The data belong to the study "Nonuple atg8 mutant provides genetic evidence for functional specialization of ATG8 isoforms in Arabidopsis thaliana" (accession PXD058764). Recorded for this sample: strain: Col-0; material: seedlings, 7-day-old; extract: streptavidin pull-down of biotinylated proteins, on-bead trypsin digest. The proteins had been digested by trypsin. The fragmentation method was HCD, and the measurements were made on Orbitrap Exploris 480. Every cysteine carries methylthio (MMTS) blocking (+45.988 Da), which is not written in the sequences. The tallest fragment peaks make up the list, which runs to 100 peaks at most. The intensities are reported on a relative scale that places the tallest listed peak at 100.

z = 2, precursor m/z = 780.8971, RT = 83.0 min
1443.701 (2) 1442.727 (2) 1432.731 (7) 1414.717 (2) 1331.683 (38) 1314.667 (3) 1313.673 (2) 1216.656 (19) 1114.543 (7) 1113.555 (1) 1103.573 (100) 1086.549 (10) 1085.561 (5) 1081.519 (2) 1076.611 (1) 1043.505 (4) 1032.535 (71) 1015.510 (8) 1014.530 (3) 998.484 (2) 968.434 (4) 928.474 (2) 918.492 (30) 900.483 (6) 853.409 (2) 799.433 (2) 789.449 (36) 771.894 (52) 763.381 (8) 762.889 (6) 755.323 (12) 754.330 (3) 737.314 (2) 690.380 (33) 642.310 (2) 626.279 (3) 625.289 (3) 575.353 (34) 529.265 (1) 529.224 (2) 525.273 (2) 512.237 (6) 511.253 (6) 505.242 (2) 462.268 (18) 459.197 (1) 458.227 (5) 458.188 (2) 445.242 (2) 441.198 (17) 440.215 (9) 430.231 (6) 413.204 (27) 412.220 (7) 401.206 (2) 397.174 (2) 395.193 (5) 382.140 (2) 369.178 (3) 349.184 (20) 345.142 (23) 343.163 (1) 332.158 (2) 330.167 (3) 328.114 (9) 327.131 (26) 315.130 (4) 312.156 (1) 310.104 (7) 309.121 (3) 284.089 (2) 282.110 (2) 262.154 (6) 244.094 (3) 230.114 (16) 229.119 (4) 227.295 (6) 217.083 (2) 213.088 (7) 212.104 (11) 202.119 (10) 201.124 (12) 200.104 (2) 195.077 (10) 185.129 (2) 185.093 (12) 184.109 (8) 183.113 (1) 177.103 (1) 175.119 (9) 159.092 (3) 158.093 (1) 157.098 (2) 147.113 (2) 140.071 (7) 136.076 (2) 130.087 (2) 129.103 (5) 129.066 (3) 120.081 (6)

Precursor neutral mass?
The m/z less the proton mass (1.00728), all multiplied by 2, is 1559.780 Da.

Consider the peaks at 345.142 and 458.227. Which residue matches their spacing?
The match is leucine or isoleucine (L/I): gap 113.085, residue mass 113.084.

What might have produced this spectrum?
1. QTDIANEVDILSSR (0.99)

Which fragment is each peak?
158.093 → y1-NH3
175.119 → y1
183.113 → int(LS-H2O)
185.129 → int(IA)
201.124 → int(LS)
202.119 → a2
212.104 → b2-H2O
213.088 → b2-NH3
217.083 → int(TD)
229.119 → int(DI)
230.114 → b2
244.094 → int(NE)
262.154 → y2
312.156 → int(TDI-H2O)
315.130 → int(ANE)
327.131 → b3-H2O
328.114 → b3-NH3
330.167 → int(TDI)
332.158 → y3-NH3
343.163 → int(NEV)
345.142 → b3
349.184 → y3
401.206 → int(TDIA)
430.231 → a4
440.215 → b4-H2O
441.198 → b4-NH3
445.242 → y4-NH3
458.188 → int(NEVD)
458.227 → b4
462.268 → y4
511.253 → b5-H2O
512.237 → b5-NH3
529.265 → b5
575.353 → y5
626.279 → b6-NH3
690.380 → y6
755.323 → b7-NH3
771.894 → p-H2O++
789.449 → y7
853.409 → b8-H2O
900.483 → y8-H2O
918.492 → y8
968.434 → b9-H2O
1014.530 → y9-H2O
1015.510 → y9-NH3
1032.535 → y9
1081.519 → b10-H2O
1085.561 → y10-H2O
1086.549 → y10-NH3
1103.573 → y10
1216.656 → y11
1313.673 → y12-H2O
1314.667 → y12-NH3
1331.683 → y12
1414.717 → y13-H2O
1432.731 → y13

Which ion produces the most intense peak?
Peak m/z 1103.573 -> y10: the last 10 residues (ANEVDILSSR), charge 1+.

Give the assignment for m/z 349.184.
It is y3 at m/z 349.184: the last 3 residues (SSR), charge 1+.

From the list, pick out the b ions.
b2, b3, b4 and b5.

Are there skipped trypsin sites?
No.